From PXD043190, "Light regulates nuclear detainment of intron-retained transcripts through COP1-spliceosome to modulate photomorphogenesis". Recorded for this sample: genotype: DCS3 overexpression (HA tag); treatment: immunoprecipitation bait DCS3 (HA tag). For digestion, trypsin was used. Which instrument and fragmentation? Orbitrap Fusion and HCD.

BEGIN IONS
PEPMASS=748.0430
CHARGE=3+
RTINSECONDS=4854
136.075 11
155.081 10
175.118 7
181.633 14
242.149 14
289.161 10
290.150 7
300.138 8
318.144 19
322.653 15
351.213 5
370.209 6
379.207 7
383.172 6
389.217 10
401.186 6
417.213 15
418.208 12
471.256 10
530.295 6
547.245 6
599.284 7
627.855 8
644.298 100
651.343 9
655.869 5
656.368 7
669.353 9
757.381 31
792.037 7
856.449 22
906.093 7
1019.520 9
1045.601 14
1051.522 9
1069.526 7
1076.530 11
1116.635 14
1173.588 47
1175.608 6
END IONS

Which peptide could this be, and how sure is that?
LQQTPTPMATPGYVIPEENR
Match probability: 99%

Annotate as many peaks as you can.
136.075 → imm. Y
155.081 → int. PG
175.118 → y1
242.149 → b2
289.161 → y2
300.138 → int. PMA
318.144 → int. PGY
322.653 → y5++
370.209 → b3
401.186 → int. TPMA
417.213 → int. PGYV
418.208 → y3
471.256 → b4
530.295 → int. PGYVI
547.245 → y4
599.284 → int. PTPMAT
644.298 → y5
651.343 → b6-H2O
669.353 → b6
757.381 → y6
856.449 → y7
1019.520 → y8
1051.522 → b10-H2O
1069.526 → b10
1076.530 → y9
1173.588 → y10

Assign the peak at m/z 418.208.
The peak at m/z 418.208 is y3: the last 3 residues (ENR), charge 1+.

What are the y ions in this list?
y1, y2, y3, y4, y5, y6, y7, y8, y9 and y10.

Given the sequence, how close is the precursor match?
Calc. m/z 748.0439, error -1.2 ppm.

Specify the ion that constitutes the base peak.
m/z 644.298 is due to y5, that is, the last 5 residues (PEENR), charge 1+.